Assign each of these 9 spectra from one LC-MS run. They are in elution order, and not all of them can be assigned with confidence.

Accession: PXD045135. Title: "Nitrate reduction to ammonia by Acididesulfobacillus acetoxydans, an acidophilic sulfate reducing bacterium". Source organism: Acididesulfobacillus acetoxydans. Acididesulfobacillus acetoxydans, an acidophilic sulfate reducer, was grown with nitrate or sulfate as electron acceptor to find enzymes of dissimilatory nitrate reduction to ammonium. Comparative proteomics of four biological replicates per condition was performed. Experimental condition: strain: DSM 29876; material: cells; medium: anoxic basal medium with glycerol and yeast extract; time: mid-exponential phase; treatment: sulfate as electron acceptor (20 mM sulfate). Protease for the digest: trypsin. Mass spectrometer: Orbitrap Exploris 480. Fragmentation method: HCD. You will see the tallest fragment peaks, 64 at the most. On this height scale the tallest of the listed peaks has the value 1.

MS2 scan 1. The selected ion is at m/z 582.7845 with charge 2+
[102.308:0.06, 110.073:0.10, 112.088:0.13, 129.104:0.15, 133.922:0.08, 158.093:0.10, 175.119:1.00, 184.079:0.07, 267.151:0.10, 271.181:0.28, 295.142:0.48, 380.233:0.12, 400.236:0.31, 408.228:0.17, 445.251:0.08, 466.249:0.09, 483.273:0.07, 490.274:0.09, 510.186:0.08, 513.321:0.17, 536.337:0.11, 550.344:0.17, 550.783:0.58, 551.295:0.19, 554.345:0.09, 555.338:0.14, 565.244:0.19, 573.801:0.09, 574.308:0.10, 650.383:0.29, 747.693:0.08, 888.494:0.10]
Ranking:
* M(+15.99)ETHHLPQR - 0.99
Modifications: oxidation on M1 | Molecular formula: C48H77N17O15S | Source protein: Cytochrome b561, bacterial/Ni-hydrogenase (DEACI_0832, A0A8S0X3K9)
Identified fragments: 110.073 = H immonium; 112.088 = R-NH3 immonium; 158.093 = y1-NH3; 175.119 = y1; 400.236 = y3; 513.321 = y4; 650.383 = y5; 888.494 = y7

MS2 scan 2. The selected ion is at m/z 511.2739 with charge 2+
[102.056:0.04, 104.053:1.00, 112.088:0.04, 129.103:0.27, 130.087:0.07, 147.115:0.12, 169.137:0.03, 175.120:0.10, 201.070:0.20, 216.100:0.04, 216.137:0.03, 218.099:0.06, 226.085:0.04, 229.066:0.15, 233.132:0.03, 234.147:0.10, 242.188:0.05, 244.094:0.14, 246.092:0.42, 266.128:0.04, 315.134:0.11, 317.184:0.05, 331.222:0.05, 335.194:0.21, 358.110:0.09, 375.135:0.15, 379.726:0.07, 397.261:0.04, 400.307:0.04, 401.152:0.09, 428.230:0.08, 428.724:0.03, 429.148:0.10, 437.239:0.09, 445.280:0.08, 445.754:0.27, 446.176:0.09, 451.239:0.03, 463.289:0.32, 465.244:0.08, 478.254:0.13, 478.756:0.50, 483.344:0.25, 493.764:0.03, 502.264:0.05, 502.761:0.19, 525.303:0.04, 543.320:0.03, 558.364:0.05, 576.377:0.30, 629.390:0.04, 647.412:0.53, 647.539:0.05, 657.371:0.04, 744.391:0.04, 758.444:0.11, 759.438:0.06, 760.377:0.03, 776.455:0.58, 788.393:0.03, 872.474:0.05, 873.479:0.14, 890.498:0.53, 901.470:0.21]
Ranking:
* MNEAIKTSK - 0.99
Modifications: none | Molecular formula: C42H76N12O15S | Source protein: Endoribonuclease L-PSP/chorismate mutase-like (DEACI_0164, A0A8S0W1M1)
Identified fragments: 102.056 = E immonium; 104.053 = M immonium; 129.103 = y1-H2O; 130.087 = y1-NH3; 147.115 = y1; 216.100 = int NE-CO; 216.137 = y2-H2O; 218.099 = a2; 226.085 = int NE-H2O; 229.066 = b2-NH3; 234.147 = y2; 242.188 = int IK; 244.094 = int NE; 246.092 = b2; 315.134 = int NEA; 317.184 = y3-H2O; 335.194 = y3; 358.110 = b3-NH3; 375.135 = b3; 379.726 = y7-H2O++; 429.148 = b4-NH3; 437.239 = y8-NH3++; 445.280 = y4-H2O; 445.754 = y8++; 446.176 = b4; 463.289 = y4; 502.264 = prec-H2O++; 502.761 = prec-NH3++; 558.364 = y5-H2O; 576.377 = y5; 647.412 = y6; 758.444 = y7-H2O; 759.438 = y7-NH3; 776.455 = y7; 788.393 = b7; 873.479 = y8-NH3; 890.498 = y8

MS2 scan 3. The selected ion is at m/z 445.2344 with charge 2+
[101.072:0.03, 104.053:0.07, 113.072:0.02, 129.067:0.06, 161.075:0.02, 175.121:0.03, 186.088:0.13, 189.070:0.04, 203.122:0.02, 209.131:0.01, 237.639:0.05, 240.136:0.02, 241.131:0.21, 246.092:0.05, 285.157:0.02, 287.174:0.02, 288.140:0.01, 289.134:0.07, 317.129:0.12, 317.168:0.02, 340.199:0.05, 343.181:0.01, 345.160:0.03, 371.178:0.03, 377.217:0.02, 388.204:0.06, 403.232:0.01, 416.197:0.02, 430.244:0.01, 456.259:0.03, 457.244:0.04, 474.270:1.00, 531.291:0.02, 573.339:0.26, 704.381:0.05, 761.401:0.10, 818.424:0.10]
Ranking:
* AGGMVPTTR - 0.99
Modifications: none | Molecular formula: C36H64N12O12S | Source protein: Ketoisovalerate oxidoreductase subunit VorB (DEACI_2534, A0A8S0W3Y4)
Identified fragments: 101.072 = a2; 104.053 = M immonium; 129.067 = b2; 161.075 = int GM-CO; 175.121 = y1; 186.088 = b3; 189.070 = int GM; 237.639 = y4++; 246.092 = int GGM; 287.174 = y5++; 288.140 = int GMV; 289.134 = a4; 317.129 = b4; 345.160 = int GGMV; 377.217 = y3; 388.204 = a5; 416.197 = b5; 456.259 = y4-H2O; 457.244 = y4-NH3; 474.270 = y4; 573.339 = y5; 704.381 = y6; 761.401 = y7; 818.424 = y8

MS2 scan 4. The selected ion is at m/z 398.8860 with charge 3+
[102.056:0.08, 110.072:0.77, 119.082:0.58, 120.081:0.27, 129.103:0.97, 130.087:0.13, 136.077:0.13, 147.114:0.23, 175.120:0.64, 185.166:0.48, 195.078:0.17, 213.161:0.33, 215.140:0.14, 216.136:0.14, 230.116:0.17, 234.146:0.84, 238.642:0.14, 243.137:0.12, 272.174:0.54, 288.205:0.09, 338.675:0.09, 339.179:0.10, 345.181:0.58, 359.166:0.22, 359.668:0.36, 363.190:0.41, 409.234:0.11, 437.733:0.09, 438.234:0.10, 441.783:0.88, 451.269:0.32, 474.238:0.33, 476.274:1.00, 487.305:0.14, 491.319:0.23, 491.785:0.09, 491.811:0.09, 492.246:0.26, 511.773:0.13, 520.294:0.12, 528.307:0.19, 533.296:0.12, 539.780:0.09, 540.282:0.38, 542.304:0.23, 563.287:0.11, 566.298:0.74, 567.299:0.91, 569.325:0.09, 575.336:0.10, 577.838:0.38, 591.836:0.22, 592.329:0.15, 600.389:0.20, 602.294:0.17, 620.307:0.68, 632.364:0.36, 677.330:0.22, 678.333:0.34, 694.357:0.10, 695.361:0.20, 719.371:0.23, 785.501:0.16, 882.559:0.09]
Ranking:
* KFESAGVIESK - 0.99
Modifications: none | Molecular formula: C53H87N13O18 | Source protein: Global transcriptional regulator CodY (codY, A0A8S0XCK3)
Identified fragments: 102.056 = E immonium; 120.081 = F immonium; 129.103 = y1-H2O; 130.087 = y1-NH3; 147.114 = y1; 216.136 = y2-H2O; 234.146 = y2; 238.642 = y4++; 345.181 = y3-H2O; 363.190 = y3; 474.238 = b4-H2O; 476.274 = y4; 492.246 = b4; 563.287 = b5; 575.336 = y5; 602.294 = b6-H2O; 620.307 = b6; 632.364 = y6; 719.371 = b7

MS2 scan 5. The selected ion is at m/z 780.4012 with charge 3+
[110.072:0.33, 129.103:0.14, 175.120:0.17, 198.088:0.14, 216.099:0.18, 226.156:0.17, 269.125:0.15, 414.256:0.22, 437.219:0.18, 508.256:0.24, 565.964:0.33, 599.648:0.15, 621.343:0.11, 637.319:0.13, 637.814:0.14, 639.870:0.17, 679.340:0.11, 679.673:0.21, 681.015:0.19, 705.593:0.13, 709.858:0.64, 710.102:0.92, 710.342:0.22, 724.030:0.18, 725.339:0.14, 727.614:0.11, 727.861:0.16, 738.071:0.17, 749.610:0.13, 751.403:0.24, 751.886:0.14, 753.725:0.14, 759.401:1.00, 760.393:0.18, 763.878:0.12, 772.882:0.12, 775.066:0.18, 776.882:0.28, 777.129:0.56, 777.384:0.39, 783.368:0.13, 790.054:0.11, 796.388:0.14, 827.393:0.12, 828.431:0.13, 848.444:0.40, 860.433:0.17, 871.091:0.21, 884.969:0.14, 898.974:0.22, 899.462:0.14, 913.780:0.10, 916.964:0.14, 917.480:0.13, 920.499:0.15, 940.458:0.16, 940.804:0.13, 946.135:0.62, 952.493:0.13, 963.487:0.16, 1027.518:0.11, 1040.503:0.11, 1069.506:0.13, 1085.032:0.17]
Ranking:
* AVEHAIKGM(+15.99)LPHNSLGAQM(+15.99)FR - 0.90
Modifications: oxidation on M9 and oxidation on M19 | Molecular formula: C101H163N31O29S2 | Source protein: Large ribosomal subunit protein uL13 (rplM, A0A8S0XVB5)
Identified fragments: 110.072 = H immonium; 175.120 = y1; 437.219 = b4; 508.256 = b5; 621.343 = b6; 637.319 = y11++; 725.339 = y6; 751.403 = b14++; 1085.032 = y19++

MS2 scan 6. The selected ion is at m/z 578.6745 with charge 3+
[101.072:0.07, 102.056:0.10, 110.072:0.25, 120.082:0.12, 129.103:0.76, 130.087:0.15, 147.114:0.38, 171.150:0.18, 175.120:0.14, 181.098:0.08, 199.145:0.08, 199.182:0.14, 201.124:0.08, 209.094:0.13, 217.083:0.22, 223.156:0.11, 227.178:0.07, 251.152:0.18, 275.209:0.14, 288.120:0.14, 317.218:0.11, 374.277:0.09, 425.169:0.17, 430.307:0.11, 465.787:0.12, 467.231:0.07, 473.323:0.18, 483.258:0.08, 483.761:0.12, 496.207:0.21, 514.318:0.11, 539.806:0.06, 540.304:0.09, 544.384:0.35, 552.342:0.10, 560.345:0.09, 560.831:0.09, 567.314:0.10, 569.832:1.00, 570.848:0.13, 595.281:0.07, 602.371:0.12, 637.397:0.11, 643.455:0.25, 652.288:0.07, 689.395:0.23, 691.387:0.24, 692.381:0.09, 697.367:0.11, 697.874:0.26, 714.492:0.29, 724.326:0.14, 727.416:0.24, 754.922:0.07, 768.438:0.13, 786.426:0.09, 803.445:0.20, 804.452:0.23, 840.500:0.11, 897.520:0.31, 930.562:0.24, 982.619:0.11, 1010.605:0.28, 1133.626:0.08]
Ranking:
* VVTKFINQIMLDGKK - 0.90
Modifications: none | Molecular formula: C79H136N20O21S | Source protein: Small ribosomal subunit protein uS7 (rpsG, A0A8S0XVA0)
Identified fragments: 101.072 = Q immonium; 120.082 = F immonium; 129.103 = y1-H2O; 130.087 = y1-NH3; 147.114 = y1; 171.150 = a2; 199.145 = b2; 275.209 = y2; 560.345 = y5; 691.387 = y6; 768.438 = y13++
Probably mixed in: HLTDEGAKLIVTDINSEAVKR (4+, m/z 578.07): 175.120 = y1; 251.152 = b2; 473.323 = y4; 689.395 = y6; 724.326 = b7; 803.445 = y7

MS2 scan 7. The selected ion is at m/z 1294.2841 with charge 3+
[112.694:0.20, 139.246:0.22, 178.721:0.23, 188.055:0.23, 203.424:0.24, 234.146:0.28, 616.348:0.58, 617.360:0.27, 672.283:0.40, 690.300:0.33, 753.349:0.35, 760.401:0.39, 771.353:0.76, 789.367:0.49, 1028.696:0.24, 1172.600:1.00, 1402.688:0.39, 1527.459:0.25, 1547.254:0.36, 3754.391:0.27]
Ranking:
* TTEEGTAVPDGGYAQGGDINGVELFTEPDSLGSPVWSK - 0.60
Identified fragments: 234.146 = y2; 616.348 = y5; 672.283 = b7-H2O; 690.300 = b7; 760.401 = y7; 771.353 = b8-H2O; 789.367 = b8; 1172.600 = y11; 1402.688 = y13

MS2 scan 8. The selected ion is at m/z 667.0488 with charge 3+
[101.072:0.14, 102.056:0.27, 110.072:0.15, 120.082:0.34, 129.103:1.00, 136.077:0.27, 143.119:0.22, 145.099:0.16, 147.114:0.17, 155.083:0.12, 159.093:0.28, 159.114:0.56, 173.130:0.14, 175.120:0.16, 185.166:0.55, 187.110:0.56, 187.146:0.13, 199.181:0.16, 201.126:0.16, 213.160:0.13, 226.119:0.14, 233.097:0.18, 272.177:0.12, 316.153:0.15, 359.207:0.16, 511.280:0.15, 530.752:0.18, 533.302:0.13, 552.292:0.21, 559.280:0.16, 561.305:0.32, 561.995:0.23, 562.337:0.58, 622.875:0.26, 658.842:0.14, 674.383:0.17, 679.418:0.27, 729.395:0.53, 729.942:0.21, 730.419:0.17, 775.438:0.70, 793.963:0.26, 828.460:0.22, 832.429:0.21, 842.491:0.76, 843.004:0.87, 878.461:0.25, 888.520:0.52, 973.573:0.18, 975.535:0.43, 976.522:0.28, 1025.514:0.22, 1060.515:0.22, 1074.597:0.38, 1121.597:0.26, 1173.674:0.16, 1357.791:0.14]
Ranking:
* SVEPGATLASLAASISRGLAK - 0.90
Modifications: none | Molecular formula: C86H151N25O29 | Source protein: Threonine--tRNA ligase (thrS, A0A8S0Y1T8)
Identified fragments: 102.056 = E immonium; 129.103 = y1-H2O; 147.114 = y1; 159.114 = a2; 187.110 = b2; 201.126 = y2-NH3; 226.119 = int PGA; 316.153 = b3; 622.875 = y13++; 679.418 = y14++; 729.942 = y15++; 793.963 = y17++; 842.491 = y18++
Probably mixed in: MEWITLTIDGR (2+, m/z 667.85): 175.120 = y1; 561.305 = y5; 775.438 = y7; 888.520 = y8; 1074.597 = y9

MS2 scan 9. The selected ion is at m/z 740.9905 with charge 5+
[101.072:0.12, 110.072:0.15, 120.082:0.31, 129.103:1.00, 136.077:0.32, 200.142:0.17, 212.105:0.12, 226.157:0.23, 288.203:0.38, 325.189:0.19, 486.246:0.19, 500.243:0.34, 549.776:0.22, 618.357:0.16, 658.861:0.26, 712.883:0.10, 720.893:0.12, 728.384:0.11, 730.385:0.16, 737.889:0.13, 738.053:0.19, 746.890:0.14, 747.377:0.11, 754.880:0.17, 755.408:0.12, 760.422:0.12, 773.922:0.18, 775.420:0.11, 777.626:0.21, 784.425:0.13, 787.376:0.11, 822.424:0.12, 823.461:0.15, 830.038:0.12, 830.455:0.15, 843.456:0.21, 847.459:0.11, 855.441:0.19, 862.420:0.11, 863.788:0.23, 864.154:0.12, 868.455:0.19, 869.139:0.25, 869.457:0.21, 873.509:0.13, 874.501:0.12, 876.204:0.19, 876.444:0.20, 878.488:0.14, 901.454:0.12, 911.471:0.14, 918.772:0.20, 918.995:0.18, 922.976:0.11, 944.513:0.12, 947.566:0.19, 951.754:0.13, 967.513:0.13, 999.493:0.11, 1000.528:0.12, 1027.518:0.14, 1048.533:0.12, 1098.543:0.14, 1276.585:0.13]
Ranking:
* AKFEEAWHVPLNPKPGFM(+15.99)IPDMFEAAISKDLR - 0.70
* AKFEEAWHVPLNPKPGFMIPDM(+15.99)FEAAISKDLR - 0.15
Source protein: Formate dehydrogenase (DEACI_0613, A0A8S0WMR2)
Identified fragments (top candidate): 110.072 = H immonium; 120.082 = F immonium; 200.142 = b2; 288.203 = y2; 325.189 = int PLN; 500.243 = b8++; 549.776 = b9++; 618.357 = y5; 737.889 = y13-H2O++; 746.890 = y13++; 862.420 = b7; 868.455 = y23+++; 873.509 = y8; 999.493 = b8; 1027.518 = y18++; 1048.533 = b18++; 1098.543 = b9